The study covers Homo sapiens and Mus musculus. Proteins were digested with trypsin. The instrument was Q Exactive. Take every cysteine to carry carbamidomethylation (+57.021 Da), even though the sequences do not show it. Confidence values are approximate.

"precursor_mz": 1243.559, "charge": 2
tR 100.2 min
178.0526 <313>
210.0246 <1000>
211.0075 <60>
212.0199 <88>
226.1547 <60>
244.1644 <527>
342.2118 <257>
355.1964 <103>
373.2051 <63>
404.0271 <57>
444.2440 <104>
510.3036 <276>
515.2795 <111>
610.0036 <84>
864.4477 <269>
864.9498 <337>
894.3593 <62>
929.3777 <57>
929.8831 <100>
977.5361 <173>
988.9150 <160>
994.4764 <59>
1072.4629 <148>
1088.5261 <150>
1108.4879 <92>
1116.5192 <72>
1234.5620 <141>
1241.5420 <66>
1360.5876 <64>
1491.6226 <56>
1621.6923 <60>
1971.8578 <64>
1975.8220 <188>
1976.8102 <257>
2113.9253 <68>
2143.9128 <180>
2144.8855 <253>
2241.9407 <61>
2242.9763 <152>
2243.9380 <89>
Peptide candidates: unidentified